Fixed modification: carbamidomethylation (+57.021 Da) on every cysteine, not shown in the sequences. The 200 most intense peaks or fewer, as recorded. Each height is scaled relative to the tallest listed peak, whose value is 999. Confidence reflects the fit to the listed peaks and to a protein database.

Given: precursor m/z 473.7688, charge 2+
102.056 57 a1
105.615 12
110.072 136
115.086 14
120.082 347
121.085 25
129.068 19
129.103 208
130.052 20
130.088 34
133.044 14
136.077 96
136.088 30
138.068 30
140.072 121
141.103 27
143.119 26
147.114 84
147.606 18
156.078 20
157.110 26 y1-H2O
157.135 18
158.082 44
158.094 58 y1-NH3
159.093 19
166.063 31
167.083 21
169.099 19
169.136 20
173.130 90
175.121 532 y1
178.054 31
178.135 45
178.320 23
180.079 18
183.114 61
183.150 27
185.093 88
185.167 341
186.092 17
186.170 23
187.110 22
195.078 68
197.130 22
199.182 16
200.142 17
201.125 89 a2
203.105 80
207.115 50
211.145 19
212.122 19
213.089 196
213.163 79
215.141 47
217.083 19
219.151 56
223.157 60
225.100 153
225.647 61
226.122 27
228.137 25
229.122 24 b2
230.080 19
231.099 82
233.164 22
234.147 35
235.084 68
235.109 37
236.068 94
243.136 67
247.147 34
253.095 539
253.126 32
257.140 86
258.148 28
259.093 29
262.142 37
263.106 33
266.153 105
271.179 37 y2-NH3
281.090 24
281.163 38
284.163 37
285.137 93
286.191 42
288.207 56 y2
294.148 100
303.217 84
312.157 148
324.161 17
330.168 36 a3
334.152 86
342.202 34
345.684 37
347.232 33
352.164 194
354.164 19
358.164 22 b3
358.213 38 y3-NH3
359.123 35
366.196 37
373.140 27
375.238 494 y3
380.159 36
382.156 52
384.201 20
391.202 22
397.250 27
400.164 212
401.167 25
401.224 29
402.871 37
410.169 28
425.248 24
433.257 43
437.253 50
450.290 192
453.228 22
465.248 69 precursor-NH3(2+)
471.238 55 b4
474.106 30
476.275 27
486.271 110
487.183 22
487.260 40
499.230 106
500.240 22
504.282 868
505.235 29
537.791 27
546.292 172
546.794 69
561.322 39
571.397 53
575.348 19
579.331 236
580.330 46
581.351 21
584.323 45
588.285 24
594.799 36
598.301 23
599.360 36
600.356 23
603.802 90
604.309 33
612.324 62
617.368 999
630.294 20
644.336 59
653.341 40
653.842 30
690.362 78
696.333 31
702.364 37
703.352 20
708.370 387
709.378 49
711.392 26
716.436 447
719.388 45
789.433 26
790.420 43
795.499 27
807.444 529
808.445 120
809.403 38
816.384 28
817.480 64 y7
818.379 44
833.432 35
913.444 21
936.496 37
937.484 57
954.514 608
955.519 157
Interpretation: EVEITSLR (prob. 90%)
Modified residues: none | Elemental formula: C40H71N11O15 | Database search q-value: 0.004 | Source protein: GRIP and coiled-coil domain-containing protein 1 (GCC1, Q96CN9) | Taxon: Homo sapiens | Neutral mass: 945.523 Da | Residues whose order the peaks leave open: none

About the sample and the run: Species sampled: Homo sapiens. The digesting enzyme was trypsin. Recorded with HCD fragmentation (instrument: Orbitrap Fusion Lumos).